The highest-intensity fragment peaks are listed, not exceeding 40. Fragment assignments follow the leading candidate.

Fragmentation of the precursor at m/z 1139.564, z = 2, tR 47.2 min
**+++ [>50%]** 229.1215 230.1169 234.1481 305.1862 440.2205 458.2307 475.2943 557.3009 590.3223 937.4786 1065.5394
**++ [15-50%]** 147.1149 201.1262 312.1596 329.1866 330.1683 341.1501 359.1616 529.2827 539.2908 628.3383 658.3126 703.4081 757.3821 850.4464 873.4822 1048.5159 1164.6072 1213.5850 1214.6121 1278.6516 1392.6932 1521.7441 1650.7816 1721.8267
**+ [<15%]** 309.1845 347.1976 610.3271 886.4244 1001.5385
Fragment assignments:
147.11  y1+
234.15  y2+
305.19  y3+
475.29  y5+
590.32  y6+
703.41  y7+
850.45  y8+
937.48  y9+
1065.54  y10+
1164.61  y11+
1278.65  y12+
1392.69  y13+
1521.74  y14+
1650.78  y15+
1721.83  y16+
229.12  b2+
330.17  b3+
458.23  b4+
557.30  b5+
628.34  b6+
757.38  b7+
886.42  b8+
1213.59  b11+
873.48  y9-CH4SO+
1001.54  y10-CH4SO+
1048.52  y10-NH3+
312.16  b3-H2O+
440.22  b4-H2O+
539.29  b5-H2O+
610.33  b6-H2O+
201.13  a2+
230.12  TQ internal
329.19  TQV internal
341.15  ETQ-H2O internal
359.16  ETQ internal
Sequence: VETQVAEENNVQSM[+15.9949]IDGLASK (prob. 99%)
Modifications: oxidation on M14
Formula: C93H156N26O38S
Monoisotopic mass: 2277.0795 Da
Bond coverage: 18 of 20
Protein match: Aldehyde-alcohol dehydrogenase (CKN69_12380, A0A2R8A1J6)
Species: Carnobacterium divergens

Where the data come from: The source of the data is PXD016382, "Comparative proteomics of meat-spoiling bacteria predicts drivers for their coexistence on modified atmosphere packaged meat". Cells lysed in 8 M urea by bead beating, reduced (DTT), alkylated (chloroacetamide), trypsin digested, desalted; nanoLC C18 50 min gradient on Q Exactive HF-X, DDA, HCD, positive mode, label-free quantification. The sample: material: bacterial cells; medium: meat simulation medium; time: exponential growth phase. The sample was digested using trypsin. Measured on Q Exactive HF-X (HCD).